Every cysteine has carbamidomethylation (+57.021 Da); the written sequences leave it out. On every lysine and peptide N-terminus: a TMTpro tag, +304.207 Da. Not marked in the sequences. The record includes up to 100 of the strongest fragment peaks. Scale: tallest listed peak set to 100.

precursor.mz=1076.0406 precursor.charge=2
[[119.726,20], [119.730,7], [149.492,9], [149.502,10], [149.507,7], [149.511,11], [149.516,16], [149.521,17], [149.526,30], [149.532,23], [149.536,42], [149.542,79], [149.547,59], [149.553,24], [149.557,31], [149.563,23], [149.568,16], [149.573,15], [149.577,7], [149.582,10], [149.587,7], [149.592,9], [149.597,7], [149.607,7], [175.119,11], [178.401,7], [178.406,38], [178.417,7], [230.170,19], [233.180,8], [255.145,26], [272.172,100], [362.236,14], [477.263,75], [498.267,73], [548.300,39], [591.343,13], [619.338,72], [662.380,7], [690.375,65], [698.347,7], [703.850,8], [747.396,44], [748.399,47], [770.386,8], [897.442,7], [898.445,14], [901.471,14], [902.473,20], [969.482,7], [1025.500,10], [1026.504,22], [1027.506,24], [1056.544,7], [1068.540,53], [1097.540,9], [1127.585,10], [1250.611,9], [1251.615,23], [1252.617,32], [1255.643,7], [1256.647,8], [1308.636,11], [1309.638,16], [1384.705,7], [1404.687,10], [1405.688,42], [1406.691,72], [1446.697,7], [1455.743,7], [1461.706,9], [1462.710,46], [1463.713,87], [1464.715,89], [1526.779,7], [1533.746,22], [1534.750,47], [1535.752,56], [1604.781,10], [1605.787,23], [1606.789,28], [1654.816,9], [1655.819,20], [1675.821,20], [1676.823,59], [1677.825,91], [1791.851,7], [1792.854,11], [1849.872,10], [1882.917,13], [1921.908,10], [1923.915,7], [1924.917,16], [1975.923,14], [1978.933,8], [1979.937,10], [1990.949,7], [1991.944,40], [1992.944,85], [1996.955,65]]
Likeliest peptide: GDAAAGPGPGAGAGAAAEPEPR
Estimated confidence: near certain
Modifications: only the fixed ones
Chemical formula: C84[13C]7H144N26[15N]2O32
Calculated monoisotopic mass: 2150.0677 Da
Precursor mass error: -0.5 ppm
Matched intensity: 24%
Precursor neutral mass: 2150.067 Da
Order not shown by the fragments: P7-G8, P9-A11, G12-A13, G14-A16, A17-E18, P19-E20
Fragment annotation: 175.12 (y1+), 272.17 (y2+), 498.27 (y4+), 698.35 (y6+), 897.44 (y9+), 1025.50 (y11+), 1250.61 (y14+), 1404.69 (y16+), 1461.71 (y17+), 362.24 (b1+), 477.26 (b2+), 548.30 (b3+), 619.34 (b4+), 690.38 (b5+), 747.40 (b6+), 901.47 (b8+), 255.15 (y2-NH3+), 591.34 (a4+), 662.38 (a5+)

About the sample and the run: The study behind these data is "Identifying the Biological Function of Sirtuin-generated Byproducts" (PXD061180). Taxon: Homo sapiens. Sample conditions: strain: HCT116; material: cell lysate; extract: soluble fraction after 48-58 °C heat gradient; multiplexed treatments: water control, O-acetyl-ADP-ribose, ADP-ribose, nicotinamide, NAD, AMP (1 mM each). Protease: trypsin. Fragmentation by HCD; spectra measured on Orbitrap Fusion Lumos.